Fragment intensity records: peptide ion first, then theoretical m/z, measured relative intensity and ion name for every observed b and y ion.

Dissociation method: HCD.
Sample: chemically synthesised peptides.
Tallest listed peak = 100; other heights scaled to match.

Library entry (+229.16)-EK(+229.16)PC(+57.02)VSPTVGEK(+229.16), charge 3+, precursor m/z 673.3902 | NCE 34
358.739 28 b2++
359.213 13 b1
376.276 28 y1
407.265 3 b3++
430.258 20 y6++
473.774 10 y7++
487.281 47 b4++
505.318 11 y2
536.815 51 b5++
562.340 75 y3
580.331 100 b6++
628.857 3 b7++
651.850 2 y10++
661.408 30 y4
679.381 34 b8++
716.471 11 b2
728.915 11 b9++
757.426 4 b10++
762.456 14 y5
821.947 4 b11++
830.479 8 y11++
859.509 39 y6
946.541 16 y7
973.554 2 b4
1045.609 3 y8
1072.623 5 b5
1159.655 7 b6
1302.693 6 y10

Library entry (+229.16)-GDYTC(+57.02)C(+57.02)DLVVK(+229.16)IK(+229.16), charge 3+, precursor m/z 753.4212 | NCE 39
287.192 19 b1
376.276 96 y1
402.219 100 b2
423.812 15 y3++
473.347 26 y4++
489.360 54 y2
522.881 17 y5++
565.282 32 b3
579.423 45 y6++
666.330 37 b4
716.952 4 y8++
796.967 4 y9++
826.360 19 b5
846.618 26 y3
885.452 11 b11++
945.686 28 y4
1044.755 9 y5
1101.418 56 b7
1157.839 4 y6
1214.502 13 b8
1313.570 8 b9

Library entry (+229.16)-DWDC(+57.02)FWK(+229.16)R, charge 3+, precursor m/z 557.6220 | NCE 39
175.119 30 y1
266.692 2 y2++
345.197 29 b1
359.732 3 y3++
433.266 4 y4++
513.281 100 y5++
531.276 8 b2
532.377 2 y2
570.795 4 y6++
646.303 69 b3
663.834 33 y7++
718.456 2 y3
748.873 19 b7++
806.334 15 b4
953.402 7 b5
1139.482 1 b6

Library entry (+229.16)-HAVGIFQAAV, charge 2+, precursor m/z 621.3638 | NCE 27
118.086 2 y1
189.123 6 y2
260.160 3 y3
354.224 10 b5++
367.229 2 b1
388.219 3 y4
427.758 14 b6++
438.266 3 b2
491.787 94 b7++
527.306 100 b8++
535.287 2 y5
537.335 6 b3
562.824 19 b9++
594.356 6 b4
707.440 17 b5
854.509 10 b6
982.567 4 b7
1053.604 2 b8

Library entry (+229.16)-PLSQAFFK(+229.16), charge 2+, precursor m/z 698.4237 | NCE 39
327.223 11 b1
376.276 100 y1
440.307 79 b2
523.344 79 y2
527.339 58 b3
535.316 1 y7++
655.398 59 b4
670.413 60 y3
726.435 61 b5
741.450 52 y4
869.508 19 y5
873.503 37 b6
956.540 39 y6
1020.572 16 b7
1069.624 13 y7

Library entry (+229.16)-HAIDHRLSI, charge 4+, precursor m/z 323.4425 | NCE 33
110.071 25 immonium H
132.102 13 y1
184.118 38 b1++
219.134 8 y2
219.637 12 b2++
268.484 6 b5+++
276.179 3 b3++
313.193 3 y5++
320.517 48 b6+++
333.692 17 b4++
358.212 4 b7+++
367.229 100 b1
370.706 4 y6++
387.223 4 b8+++
402.222 5 b5++
438.266 78 b2
480.272 14 b6++
488.319 6 y4
551.350 6 b3
625.378 7 y5
666.377 17 b4
740.405 6 y6
803.436 2 b5

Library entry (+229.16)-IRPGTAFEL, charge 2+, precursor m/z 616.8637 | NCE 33
132.102 7 y1
261.145 4 y2
327.218 1 b4++
343.254 4 b1
377.742 2 b5++
408.213 2 y3
413.261 8 b6++
486.795 20 b7++
499.355 7 b2
551.316 100 b8++
734.372 7 y7
754.477 1 b5
825.514 5 b6
890.473 4 y8
972.583 7 b7
1101.625 4 b8

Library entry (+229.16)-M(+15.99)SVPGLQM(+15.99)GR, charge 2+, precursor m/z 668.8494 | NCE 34
175.119 40 y1
232.140 20 y2
377.206 40 b1
464.238 20 b2
563.306 100 b3
774.393 60 y7

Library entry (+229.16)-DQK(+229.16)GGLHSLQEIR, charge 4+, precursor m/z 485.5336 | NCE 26
288.203 44 y2
398.905 56 b7+++
427.915 56 b8+++
441.743 11 y7++
465.610 11 b9+++
472.782 22 b5++
508.296 22 b10+++
529.324 100 b6++
545.304 56 y4
551.310 56 b11+++
597.853 33 b7++
658.388 22 y5
745.420 56 y6

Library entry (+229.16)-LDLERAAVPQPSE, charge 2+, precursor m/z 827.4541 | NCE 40
148.060 8 y1
235.092 51 y2
332.145 100 y3
343.254 20 b1
458.281 44 b2
460.204 2 y4
464.277 8 b6++
499.795 31 b7++
549.329 20 b8++
557.257 10 y5
571.365 12 b3
597.856 16 b9++
656.325 3 y6
661.885 27 b10++
700.408 16 b4
710.411 2 b11++
856.509 4 b5
927.546 4 b6
954.500 7 y9
998.583 17 b7
1097.652 12 b8
1196.627 11 y11
1311.654 3 y12
1322.763 6 b10

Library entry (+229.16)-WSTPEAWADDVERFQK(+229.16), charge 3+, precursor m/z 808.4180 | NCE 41
326.205 2 y3++
376.276 86 y1
404.256 38 y4++
416.250 98 b1
468.777 6 y5++
503.282 90 b2
504.334 40 y2
518.311 100 y6++
575.825 84 y7++
604.329 98 b3
633.338 10 y8++
651.403 67 y3
668.857 8 y9++
761.896 12 y10++
797.415 26 y11++
807.504 15 y4
830.425 70 b5
861.936 7 y12++
886.926 4 b13++
901.462 68 b6
910.462 51 y13++
936.546 6 y5
960.460 2 b14++
960.986 8 y14++
1004.502 15 y15++
1024.489 3 b15++
1035.615 27 y6
1087.541 10 b7
1150.642 23 y7
1158.578 4 b8
1265.669 11 y8
1273.605 9 b9
1336.706 20 y9
1388.632 11 b10
1522.785 12 y10
1593.822 8 y11
1722.865 4 y12
1819.918 9 y13

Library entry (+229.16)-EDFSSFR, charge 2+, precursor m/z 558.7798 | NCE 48
175.119 83 y1
322.187 13 y2
359.213 26 b1
409.219 7 y3
474.240 100 b2
496.251 7 y4
621.308 21 b3
643.320 30 y5
708.340 16 b4
758.347 6 y6
795.372 5 b5

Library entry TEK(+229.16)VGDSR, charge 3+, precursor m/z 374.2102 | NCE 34
175.119 11 y1
231.098 16 b2
262.151 100 y2
294.681 10 b3++
344.216 1 b4++
377.178 6 y3
434.199 39 y4
445.766 44 y6++
510.288 11 y7++
533.268 16 y5
588.355 23 b3

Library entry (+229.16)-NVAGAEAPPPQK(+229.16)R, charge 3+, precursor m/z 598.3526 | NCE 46
175.119 84 y1
344.213 93 b1
379.248 14 y4++
427.774 35 y5++
443.282 64 b2
476.301 33 y6++
511.819 6 y7++
514.319 43 b3
532.377 7 y2
571.340 100 b4
640.370 7 y10++
642.377 93 b5
757.488 35 y4
771.420 99 b6
842.457 32 b7
854.541 51 y5
951.594 41 y6
1022.631 13 y7
1279.732 10 y10
1350.769 5 y11